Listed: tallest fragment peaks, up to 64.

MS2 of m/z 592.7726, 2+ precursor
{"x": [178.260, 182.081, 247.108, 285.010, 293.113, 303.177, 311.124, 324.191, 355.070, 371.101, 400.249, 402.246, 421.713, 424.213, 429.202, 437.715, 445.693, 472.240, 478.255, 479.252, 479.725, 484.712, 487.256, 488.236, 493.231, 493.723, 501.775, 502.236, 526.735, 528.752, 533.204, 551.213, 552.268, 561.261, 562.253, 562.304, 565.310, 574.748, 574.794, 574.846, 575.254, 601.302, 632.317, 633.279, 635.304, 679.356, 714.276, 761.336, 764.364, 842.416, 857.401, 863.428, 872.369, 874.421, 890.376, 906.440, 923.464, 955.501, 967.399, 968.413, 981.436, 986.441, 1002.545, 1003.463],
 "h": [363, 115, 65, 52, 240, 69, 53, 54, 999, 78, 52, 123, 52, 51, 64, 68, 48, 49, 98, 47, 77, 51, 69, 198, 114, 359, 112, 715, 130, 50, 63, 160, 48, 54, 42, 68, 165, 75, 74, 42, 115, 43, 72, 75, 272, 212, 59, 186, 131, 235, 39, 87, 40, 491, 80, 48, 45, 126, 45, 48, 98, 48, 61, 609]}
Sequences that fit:
#1 FYHGQQLEY [near certain]
Modifications: none | Mass error: +0.7 ppm | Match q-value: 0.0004 | Protein: Adenylate cyclase type 8 (ADCY8, P40145) | Measured neutral mass: 1183.531 Da | Residues the ladder does not order: F1-Q5
Annotated peaks: 182.081 is y(1) | 293.113 is y(2)-H2O | 311.124 is y(2) | 424.213 is y(3) | 429.202 is b(7)-NH3++ | 437.715 is b(7)++ | 493.231 is b(8)-H2O++ | 493.723 is b(8)-NH3++ | 502.236 is b(8)++ | 552.268 is y(4) | 633.279 is b(5) | 761.336 is b(6) | 857.401 is b(7)-NH3 | 874.421 is b(7) | 986.441 is b(8)-NH3 | 1003.463 is b(8)

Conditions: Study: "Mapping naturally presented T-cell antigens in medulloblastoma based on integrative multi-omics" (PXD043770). The sample is from Homo sapiens. Experimental condition: material: brain tumor tissue; clinical group: medulloblastoma; extract: HLA class I immunoprecipitation (W6/32). The analysis was done without digesting the sample with a protease. Instrument used: Orbitrap Fusion Lumos. Fragmentation used: CID.